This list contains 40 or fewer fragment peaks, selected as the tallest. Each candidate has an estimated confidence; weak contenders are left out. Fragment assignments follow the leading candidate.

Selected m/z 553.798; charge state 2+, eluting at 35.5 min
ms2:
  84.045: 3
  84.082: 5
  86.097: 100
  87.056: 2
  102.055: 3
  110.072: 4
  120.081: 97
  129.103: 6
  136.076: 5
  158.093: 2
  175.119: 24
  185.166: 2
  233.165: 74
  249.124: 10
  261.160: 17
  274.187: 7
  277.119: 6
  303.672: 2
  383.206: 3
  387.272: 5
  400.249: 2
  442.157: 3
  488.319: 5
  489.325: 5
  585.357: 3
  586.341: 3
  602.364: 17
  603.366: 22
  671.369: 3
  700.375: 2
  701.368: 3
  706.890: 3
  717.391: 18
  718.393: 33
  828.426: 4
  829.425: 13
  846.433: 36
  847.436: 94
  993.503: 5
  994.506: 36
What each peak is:
- y1, 175.12
- y2, 274.19
- y3, 387.27
- y4, 488.32
- y5, 602.36
- y6, 717.39
- y7, 846.43
- y8, 993.50
- b2, 261.16
- y1-NH3, 158.09
- y7-H2O, 828.43
- a2, 233.17
- int. FE-CO, 249.12
- int. FE, 277.12
- immonium E-H2O, 84.05
- immonium L/I, 86.10
- immonium N, 87.06
- immonium E, 102.06
- immonium F, 120.08
Possible sequences: {"LFEDNTLVR": "almost certain, 99%"}
Calculated mass: 1105.5768 Da | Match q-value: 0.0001 | Observed mass: 1105.581 Da | Stretches of unproven order: none

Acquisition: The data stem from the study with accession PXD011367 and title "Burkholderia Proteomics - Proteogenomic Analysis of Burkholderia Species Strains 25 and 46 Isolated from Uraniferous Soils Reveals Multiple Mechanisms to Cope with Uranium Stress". The sample was prepared from Burkholderia sp. H5.7(2011). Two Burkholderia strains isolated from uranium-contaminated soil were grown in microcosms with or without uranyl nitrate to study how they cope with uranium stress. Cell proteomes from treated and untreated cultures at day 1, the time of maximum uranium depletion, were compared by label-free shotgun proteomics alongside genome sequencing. Sample conditions: strain: SRS-46; genome: SAMN08567954; material: cells; treatment: untreated (no uranium); dose: 0 µM uranium; time: 1 day; medium: 4 M medium with 0.04% yeast extract. The digesting enzyme was trypsin. Data were collected on Q Exactive.